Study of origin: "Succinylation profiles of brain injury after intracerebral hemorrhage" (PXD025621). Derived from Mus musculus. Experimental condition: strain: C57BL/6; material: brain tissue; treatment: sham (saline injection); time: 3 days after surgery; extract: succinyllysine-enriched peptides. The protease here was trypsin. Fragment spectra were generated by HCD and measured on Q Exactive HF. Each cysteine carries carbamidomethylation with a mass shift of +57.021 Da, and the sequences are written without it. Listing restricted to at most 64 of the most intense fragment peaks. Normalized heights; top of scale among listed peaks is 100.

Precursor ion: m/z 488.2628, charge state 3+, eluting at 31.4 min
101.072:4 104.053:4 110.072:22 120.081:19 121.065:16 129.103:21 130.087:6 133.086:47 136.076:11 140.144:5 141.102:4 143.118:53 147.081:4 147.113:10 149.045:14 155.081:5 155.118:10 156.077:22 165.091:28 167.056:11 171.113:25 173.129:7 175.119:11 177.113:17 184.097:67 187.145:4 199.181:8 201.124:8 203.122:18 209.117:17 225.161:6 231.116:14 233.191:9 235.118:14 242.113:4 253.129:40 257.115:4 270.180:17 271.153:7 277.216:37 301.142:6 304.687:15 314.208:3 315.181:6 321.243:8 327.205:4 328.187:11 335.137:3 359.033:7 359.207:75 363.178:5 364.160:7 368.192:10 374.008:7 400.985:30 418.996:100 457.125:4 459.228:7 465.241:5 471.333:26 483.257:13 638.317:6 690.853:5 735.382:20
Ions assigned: 156.08 y1 +H, 253.13 y2 +P, 638.32 y6, 735.38 y7 +P, 368.19 y7++, 171.11 b2 +GL, 270.18 b3 +V, 235.12 y2-H2O, 363.18 y3-H2O, 364.16 y3-NH3, 143.12 a2, 242.11 int PGS, 459.23 int MVK[+100.0160], 483.26 int PGSIQ, 101.07 immonium Q, 104.05 immonium M, 110.07 immonium H
Best candidate: GLVMVK[+100.0160]PGSIQPH (90%)
Chemical formula: C65H107N17O19S
Error: +1.1 ppm
Intensity explained: 26%
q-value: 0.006
Source protein: Elongation factor Tu, mitochondrial (Tufm, Q8BFR5)
Position in protein: 337-349
Taxon: Mus musculus
Cleavage: one end was not made by the enzyme
Stretches of unproven order: G1-L2, M4-K6, G8-Q11